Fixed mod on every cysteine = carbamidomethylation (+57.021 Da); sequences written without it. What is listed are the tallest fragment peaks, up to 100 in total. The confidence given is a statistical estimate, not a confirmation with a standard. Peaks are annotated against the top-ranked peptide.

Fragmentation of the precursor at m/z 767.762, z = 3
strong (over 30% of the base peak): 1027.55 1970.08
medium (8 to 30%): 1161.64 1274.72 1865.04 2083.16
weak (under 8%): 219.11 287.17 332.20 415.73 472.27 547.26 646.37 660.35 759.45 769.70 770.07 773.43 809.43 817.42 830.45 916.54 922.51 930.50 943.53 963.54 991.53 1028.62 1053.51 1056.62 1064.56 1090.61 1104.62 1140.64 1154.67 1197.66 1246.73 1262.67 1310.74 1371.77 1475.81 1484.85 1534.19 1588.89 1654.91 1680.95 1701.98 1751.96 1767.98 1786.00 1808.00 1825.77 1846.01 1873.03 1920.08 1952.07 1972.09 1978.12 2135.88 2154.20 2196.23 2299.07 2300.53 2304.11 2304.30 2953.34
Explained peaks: 817.42 [y7], 930.50 [y8], 1027.55 [y9], 1140.64 [y10], 1197.66 [y11], 1310.74 [y12], 1786.00 [y16], 1873.03 [y17], 1970.08 [y18], 2154.20 [y20], 219.11 [b2], 332.20 [b3], 991.53 [b9], 1104.62 [b10], 1161.64 [b11], 1274.72 [b12], 1371.77 [b13], 1484.85 [b14], 1920.08 [b18], 2083.16 [b19], 2196.23 [b20], 1767.98 [y16-H2O], 1952.07 [y18-H2O], 963.54 [a9], 1246.73 [a12], 547.26 [int PSPQH], 646.37 [int PQHILG], 660.35 [int PSPQHI]
Peptide candidates:
* FALPSPQHILGLPIGQHIYLS 0.99
Modifications: none
Elemental formula: C110H169N27O27
Intensity explained: 69%
Backbone bonds with an ion: 14 of 20
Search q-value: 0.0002
From protein: NADH-cytochrome b5 reductase 3 (Cyb5r3, Q9DCN2)
Residues whose order the peaks leave open: P6-I9, G15-I18

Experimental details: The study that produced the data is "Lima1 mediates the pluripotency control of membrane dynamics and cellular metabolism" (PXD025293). The origin of the sample is Mus musculus. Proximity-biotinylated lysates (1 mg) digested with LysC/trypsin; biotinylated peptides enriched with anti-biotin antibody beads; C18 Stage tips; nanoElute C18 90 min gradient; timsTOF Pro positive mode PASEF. Conditions of this sample: treatment: proximity-dependent biotinylation of Lima1 interactors; extract: anti-biotin antibody enrichment of biotinylated peptides. The digestion used trypsin. Tandem mass spectra were obtained on timsTOF Pro. Peaks come from MaxQuant's processed lists, in which most multiply charged fragments are given as 1+.